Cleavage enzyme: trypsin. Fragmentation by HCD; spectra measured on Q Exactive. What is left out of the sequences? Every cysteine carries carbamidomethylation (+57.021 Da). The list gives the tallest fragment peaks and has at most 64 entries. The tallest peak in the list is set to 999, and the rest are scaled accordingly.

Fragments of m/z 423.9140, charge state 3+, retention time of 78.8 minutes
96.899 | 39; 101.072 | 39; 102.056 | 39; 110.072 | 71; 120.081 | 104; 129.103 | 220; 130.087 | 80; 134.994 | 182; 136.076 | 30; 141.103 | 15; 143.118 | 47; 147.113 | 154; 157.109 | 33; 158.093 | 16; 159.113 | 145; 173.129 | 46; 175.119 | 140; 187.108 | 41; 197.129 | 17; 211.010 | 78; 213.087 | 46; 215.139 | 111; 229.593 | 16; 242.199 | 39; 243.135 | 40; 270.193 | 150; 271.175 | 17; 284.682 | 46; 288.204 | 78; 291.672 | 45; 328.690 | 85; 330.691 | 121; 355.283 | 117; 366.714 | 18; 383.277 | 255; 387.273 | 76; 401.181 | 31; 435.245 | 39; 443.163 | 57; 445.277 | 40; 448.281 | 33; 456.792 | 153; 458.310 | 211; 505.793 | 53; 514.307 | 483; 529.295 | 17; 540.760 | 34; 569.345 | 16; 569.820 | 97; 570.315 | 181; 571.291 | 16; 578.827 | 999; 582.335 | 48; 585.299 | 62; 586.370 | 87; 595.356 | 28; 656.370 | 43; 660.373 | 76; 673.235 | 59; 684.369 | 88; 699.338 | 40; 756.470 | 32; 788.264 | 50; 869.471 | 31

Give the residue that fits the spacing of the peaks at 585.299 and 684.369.
A gap of 99.070 fits valine (V), residue mass 99.068.

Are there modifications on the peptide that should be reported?
Yes, report deamidation on Q2.

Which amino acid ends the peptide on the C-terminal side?
Arginine, symbol R.

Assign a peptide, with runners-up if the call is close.
IQ[+0.9840]DRAVQAVLR
ID confidence: 99%
Other candidates: -

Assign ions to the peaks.
101.072 [imm(Q)], 157.109 [y1-18], 158.093 [y1-17], 175.119 [y1], 215.139 [a2], 243.135 [b2], 270.193 [y2-18], 271.175 [y2-17], 288.204 [y2], 387.273 [y3], 401.181 [int Q[+0.9840]DR], 448.281 [y8-17^2+], 456.792 [y8^2+], 458.310 [y4], 505.793 [y9-17^2+], 514.307 [y9^2+], 569.345 [y5-17], 569.820 [y10-18^2+], 570.315 [y10-17^2+], 578.827 [y10^2+], 585.299 [b5], 586.370 [y5], 656.370 [a6], 684.369 [b6], 756.470 [y7]

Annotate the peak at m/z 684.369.
Peak at m/z 684.369, assigned b6: the first 6 residues (IQDRAV), charge 1+.

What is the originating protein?
Peroxisomal acyl-coenzyme A oxidase 1 (Acox1, Q9R0H0), residues 546 to 556; it is shared, with other genes numbering 1.